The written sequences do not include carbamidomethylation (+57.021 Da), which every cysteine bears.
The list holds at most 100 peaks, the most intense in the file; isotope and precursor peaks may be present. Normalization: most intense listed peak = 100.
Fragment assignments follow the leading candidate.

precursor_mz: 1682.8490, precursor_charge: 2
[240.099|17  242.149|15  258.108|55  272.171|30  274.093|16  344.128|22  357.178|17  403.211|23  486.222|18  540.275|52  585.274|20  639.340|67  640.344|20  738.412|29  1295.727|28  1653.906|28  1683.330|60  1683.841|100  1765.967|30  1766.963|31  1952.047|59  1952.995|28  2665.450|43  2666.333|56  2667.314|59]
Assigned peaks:
272.171 → y2 +PR
403.211 → y3 +M
540.275 → y4 +H
639.340 → y5 +V
738.412 → y6 +V
1295.727 → y11
1765.967 → y15
1952.047 → y16 +W
357.178 → b3 +VEQ
486.222 → b4 +E
240.099 → internal EQ-H2O
242.149 → internal LQ
258.108 → internal EQ
344.128 → internal PDM
585.274 → internal PDMLQ
640.344 → y5 13C
1766.963 → y15 13C
ID: VEQELTPDMLQEWLDELTETLLVVHMPR
Estimated confidence: strong, 90%
Modified residues: none | Calculated mass: 3363.6731 Da | Precursor error: +3.1 ppm | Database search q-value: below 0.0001 | Protein: Antithrombin-III (SERPINC1, P41361) | Neutral mass: 3363.683 Da | Order not fixed by the main ion series: V1-Q3, L5-E12, L14-L17, T18-L22, P27-R28

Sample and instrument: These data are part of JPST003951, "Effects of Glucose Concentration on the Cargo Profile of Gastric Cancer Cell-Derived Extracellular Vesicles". In terms of species, the sample is from Mus musculus. Sample details: strain: GAN-KP gastric cancer cells; material: extracellular vesicles from conditioned medium. Enzyme: trypsin. The mass spectrometer used for acquisition was Q Exactive.